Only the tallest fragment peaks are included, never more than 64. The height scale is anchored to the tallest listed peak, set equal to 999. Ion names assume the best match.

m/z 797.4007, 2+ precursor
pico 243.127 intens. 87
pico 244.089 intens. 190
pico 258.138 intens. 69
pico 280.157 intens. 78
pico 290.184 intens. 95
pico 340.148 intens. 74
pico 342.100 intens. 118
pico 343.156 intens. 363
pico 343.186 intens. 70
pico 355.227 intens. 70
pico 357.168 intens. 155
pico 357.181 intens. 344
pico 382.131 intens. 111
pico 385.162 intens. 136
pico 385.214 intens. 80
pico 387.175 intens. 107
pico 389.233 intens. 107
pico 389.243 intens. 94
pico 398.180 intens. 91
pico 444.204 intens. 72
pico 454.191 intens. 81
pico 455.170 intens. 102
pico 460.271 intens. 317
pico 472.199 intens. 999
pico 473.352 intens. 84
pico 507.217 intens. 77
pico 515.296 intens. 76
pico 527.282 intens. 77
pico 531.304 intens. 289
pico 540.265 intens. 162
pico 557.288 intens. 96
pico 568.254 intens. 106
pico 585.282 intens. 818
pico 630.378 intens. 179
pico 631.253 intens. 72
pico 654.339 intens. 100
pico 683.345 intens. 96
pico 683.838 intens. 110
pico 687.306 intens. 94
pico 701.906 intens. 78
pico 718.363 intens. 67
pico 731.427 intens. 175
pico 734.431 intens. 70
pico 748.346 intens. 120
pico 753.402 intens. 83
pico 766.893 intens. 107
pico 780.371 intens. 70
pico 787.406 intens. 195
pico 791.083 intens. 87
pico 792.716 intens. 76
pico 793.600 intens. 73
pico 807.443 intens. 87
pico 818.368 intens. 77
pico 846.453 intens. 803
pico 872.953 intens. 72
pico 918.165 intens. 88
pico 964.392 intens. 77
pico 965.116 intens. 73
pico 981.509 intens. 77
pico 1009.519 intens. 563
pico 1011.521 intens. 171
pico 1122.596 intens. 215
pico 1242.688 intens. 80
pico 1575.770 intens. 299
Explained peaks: 389.243 [y3] | 460.271 [y4] | 531.304 [y5] | 630.378 [y6] | 731.427 [y7] | 846.453 [y8] | 1009.519 [y9] | 1122.596 [y10] | 683.345 [y12(2+)] | 343.156 [b3] | 472.199 [b4] | 585.282 [b5] | 748.346 [b6] | 454.191 [b4-18] | 455.170 [b4-17] | 568.254 [b5-17] | 444.204 [a4] | 557.288 [a5] | 244.089 [internal NE]
Best match: DINELYDTVAALEK
Reliability: 0.50
Runners-up: DLNELYDTVAALEK, 0.50
Observed mass: 1592.787 Da

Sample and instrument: Proteins were subjected to digestion with trypsin.